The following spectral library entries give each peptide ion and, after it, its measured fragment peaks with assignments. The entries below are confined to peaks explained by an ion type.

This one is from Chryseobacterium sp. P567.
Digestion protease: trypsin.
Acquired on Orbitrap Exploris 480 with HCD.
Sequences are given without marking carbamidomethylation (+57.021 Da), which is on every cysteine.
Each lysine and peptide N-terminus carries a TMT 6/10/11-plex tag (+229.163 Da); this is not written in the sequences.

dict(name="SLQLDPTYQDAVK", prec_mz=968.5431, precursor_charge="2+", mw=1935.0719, peaks=[(136.076, 9, "Imm-Y"), (230.170, 81, "cleaved tag"), (317.202, 22, "b1"), (376.275, 65, "y1"), (402.292, 8, "a2"), (430.285, 19, "b2"), (475.345, 13, "y2"), (530.351, 8, "a3"), (546.380, 41, "y3"), (558.344, 37, "b3"), (661.410, 9, "y4"), (671.426, 16, "b4"), (786.454, 100, "b5"), (789.471, 7, "y5"), (952.530, 9, "y6"), (959.543, 8, "precursor-18(2+)"), (1053.585, 5, "y7"), (1119.627, 9, "a8"), (1147.620, 5, "b8"), (1150.628, 72, "y8"), (1265.661, 11, "y9"), (1378.748, 7, "y10"), (1390.706, 16, "b10"), (1461.749, 8, "b11"), (1560.807, 6, "b12")])
Confidence: 99%